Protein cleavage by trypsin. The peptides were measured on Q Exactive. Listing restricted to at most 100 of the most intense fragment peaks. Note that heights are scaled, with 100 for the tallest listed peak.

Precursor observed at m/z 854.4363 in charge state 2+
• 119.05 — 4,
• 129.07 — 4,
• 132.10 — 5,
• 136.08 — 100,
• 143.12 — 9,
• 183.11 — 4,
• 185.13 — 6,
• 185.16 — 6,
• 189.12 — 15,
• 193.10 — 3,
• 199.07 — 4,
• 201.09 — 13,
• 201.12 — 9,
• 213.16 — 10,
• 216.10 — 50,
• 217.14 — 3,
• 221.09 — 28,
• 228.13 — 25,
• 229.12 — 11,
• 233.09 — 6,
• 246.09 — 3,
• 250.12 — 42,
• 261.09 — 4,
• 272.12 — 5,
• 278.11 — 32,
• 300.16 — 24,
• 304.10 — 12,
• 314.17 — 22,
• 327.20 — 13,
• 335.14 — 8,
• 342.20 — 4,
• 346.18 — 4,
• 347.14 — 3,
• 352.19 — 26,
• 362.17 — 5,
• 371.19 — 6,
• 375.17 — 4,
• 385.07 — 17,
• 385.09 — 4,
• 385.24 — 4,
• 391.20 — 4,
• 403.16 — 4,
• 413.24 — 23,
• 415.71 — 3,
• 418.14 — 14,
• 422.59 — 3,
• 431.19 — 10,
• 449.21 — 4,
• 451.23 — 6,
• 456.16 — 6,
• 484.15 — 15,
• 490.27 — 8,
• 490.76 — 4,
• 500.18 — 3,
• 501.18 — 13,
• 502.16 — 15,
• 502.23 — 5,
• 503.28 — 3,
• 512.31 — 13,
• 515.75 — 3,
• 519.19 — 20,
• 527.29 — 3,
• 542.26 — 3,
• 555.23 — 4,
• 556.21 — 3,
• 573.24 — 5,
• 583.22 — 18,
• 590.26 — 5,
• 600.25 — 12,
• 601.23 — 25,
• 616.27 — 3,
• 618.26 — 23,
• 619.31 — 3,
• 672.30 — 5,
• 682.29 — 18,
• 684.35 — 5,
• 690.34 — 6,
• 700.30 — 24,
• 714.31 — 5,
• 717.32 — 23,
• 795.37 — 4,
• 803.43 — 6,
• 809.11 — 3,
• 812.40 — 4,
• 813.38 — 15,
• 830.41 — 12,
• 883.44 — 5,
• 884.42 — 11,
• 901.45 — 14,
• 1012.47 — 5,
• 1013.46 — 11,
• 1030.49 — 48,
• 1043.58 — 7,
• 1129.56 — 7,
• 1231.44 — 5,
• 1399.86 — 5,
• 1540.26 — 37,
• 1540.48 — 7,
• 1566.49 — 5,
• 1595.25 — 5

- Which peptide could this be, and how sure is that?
  #1 TNMGDVVLAEVLNYGL	confident, 99%

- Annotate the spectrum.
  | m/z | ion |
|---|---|
| 132.10 | y1 |
| 136.08 | imm. Y |
| 185.13 | internal LA |
| 185.16 | internal VL-CO |
| 189.12 | y2 |
| 193.10 | internal YG-CO |
| 199.07 | b2-NH3 |
| 201.09 | internal AE |
| 201.12 | internal EV-CO |
| 213.16 | internal VL |
| 216.10 | b2 |
| 221.09 | internal YG |
| 228.13 | internal LN |
| 229.12 | internal EV |
| 246.09 | internal NM |
| 250.12 | internal NY-CO |
| 272.12 | internal GDV |
| 278.11 | internal NY |
| 300.16 | internal AEV |
| 304.10 | internal MGD |
| 314.17 | internal DVV |
| 327.20 | internal VLN |
| 335.14 | internal NYG |
| 342.20 | internal EVL |
| 347.14 | b3 |
| 352.19 | y3 |
| 371.19 | internal GDVV |
| 391.20 | internal LNY |
| 413.24 | internal VLAE |
| 418.14 | internal NMGD |
| 449.21 | y4-NH3 |
| 490.27 | internal VLNY |
| 501.18 | b5-H2O |
| 502.16 | b5-NH3 |
| 519.19 | b5 |
| 590.26 | a6 |
| 600.25 | b6-H2O |
| 601.23 | b6-NH3 |
| 618.26 | b6 |
| 700.30 | b7-NH3 |
| 717.32 | b7 |
| 812.40 | b8-H2O |
| 813.38 | b8-NH3 |
| 830.41 | b8 |
| 883.44 | b9-H2O |
| 884.42 | b9-NH3 |
| 901.45 | b9 |
| 1012.47 | b10-H2O |
| 1013.46 | b10-NH3 |
| 1030.49 | b10 |
| 1129.56 | b11 |

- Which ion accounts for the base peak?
  At m/z 136.08 the ion is imm. Y, which denotes the immonium ion of tyrosine.

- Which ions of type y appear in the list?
  y1, y2 and y3.

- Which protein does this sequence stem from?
  Lipoprotein (FUT82_08365, A0AAE6M7M4, Treponema phagedenis), residues 361 to 376; it is shared, with other genes numbering 1.